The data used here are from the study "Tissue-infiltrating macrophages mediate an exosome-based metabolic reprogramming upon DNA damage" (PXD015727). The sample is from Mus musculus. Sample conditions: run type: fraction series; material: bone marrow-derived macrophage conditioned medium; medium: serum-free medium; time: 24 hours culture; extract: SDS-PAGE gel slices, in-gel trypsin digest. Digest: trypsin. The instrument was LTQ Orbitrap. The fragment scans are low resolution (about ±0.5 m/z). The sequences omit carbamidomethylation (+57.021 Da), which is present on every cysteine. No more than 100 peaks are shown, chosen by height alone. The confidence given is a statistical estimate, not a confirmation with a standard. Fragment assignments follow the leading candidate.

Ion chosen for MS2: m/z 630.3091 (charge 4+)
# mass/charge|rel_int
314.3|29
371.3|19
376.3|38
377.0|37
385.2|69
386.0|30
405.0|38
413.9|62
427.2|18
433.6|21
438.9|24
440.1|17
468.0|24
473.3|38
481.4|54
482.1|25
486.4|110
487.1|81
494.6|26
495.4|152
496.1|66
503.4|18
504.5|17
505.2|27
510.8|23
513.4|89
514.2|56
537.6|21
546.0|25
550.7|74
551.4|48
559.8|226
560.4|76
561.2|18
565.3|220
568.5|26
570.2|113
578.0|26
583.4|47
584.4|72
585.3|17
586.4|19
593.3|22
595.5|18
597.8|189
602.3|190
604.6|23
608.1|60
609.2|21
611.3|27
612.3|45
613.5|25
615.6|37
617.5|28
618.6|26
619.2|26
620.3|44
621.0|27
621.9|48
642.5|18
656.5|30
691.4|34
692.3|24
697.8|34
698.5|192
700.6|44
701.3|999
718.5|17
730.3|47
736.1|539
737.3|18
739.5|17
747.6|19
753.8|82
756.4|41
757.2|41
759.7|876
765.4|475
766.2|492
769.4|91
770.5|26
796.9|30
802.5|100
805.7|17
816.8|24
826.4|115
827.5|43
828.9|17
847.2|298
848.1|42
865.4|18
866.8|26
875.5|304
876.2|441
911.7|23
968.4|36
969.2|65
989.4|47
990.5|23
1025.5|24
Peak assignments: 617.5: y5, 1025.5: y8, 570.2: y9^2, 701.3: y11^2, 765.4: y12^2, 847.2: y13^2, 875.5: y14^2, 736.1: y18^3, 759.7: y19^3, 802.5: y20^3, 314.3: b4, 583.4: b6, 698.5: b7, 769.4: b8, 826.4: b9, 989.4: b10, 495.4: b10^2, 559.8: b11^2, 513.4: y4-NH3 or y8^2, 565.3: b6-H2O or y13^3, 770.5: b8 isotope, 990.5: b10 isotope
Candidate: GGQALRDAGYEFDICFTSVQKR
Estimated confidence: firm, 99%
Mods: only the fixed ones | Calculated mass: 2517.2071 Da | Error: +0.1 ppm | Cleavages seen: 12 of 21 | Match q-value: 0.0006 | Protein: Phosphoglycerate mutase 1 (Pgam1, Q9DBJ1) | Protein positions: 41-62 | Residues the ladder does not order: L5-R6, F12-D13, C15-T17, S18-R22